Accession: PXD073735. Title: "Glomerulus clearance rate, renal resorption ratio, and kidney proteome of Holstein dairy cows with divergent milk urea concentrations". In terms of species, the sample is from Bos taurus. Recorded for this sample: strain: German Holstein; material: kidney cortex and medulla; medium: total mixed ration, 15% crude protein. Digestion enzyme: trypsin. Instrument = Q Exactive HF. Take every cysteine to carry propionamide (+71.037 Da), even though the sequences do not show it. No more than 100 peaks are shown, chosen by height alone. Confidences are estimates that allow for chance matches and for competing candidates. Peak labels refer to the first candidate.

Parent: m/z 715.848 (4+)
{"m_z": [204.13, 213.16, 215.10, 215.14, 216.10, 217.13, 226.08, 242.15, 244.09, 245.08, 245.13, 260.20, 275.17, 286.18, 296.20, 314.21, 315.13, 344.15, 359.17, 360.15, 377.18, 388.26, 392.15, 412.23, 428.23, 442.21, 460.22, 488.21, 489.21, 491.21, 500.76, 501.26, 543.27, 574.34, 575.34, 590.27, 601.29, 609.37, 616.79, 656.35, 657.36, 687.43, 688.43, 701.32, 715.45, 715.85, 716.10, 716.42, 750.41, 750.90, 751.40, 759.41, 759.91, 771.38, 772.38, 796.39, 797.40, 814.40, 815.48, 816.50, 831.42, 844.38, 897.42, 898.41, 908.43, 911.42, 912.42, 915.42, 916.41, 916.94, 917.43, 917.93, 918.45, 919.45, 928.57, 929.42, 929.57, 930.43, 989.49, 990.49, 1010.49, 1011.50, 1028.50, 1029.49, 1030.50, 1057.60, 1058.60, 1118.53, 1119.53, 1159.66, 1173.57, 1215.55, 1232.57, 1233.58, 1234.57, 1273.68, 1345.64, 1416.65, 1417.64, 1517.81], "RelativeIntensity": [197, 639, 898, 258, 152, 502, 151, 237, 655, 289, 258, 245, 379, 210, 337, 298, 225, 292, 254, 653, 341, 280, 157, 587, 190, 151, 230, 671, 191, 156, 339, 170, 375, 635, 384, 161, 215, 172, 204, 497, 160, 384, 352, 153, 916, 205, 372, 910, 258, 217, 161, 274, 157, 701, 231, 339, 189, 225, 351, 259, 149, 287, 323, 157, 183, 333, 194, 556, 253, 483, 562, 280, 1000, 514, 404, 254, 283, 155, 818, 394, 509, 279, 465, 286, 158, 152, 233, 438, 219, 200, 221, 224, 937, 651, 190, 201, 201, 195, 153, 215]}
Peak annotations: 918.45: y8, 1232.57: y11, 215.10: b2, 989.49: y9, 771.38: y7, 488.21: int PFDQ, 244.09: int DQ, 360.15: int PFD, 1233.58: y11 13C, 412.23: y4, 917.43: y16++ 13C, 915.42: b8, 919.45: y8 13C, 1010.49: b9-H2O, 217.13: int PF-CO, 656.35: y6, 916.94: y16++, 1028.50: b9, 1118.53: y10, 990.49: y9 13C, 275.17: y3, 543.27: y5, 716.10: precursor++++ 13C, 897.42: b8-H2O, 344.15: b3, 245.08: int DE, 917.93: y16++ 13C2, 1011.50: b9-H2O 13C, 245.13: int PF, 916.41: b8 13C, 242.15: int QI, 772.38: y7 13C, 315.13: int NEA, 1215.55: y11-NH3, 1119.53: y10 13C, 601.29: int PFDQI, 715.85: precursor++++, 616.79: y11++, 204.13: y2, 489.21: int PFDQ 13C, 1234.57: y11 13C2, 657.36: y6 13C, 392.15: int DEF, 491.21: b4, 216.10: int DQ-CO
Peptide call: VDEFVTHSLPFDQINEAFDLMHAGK [confident]
Mods: none
Calculated monoisotopic mass: 2859.3538 Da
Share of listed intensity explained: 55%
Bonds covered: 15 of 24
Order not fixed by the main ion series: V1-D2, V5-S8, P10-I14, G24-K25
Looks chimeric with: IVTIAEPFNTELQLWQIK, 3+, precursor 715.06. Ions: 213.16: b2, 260.20: y2, 314.21: b3, 388.26: y3, 574.34: y4, 815.48: y6, 1057.60: y8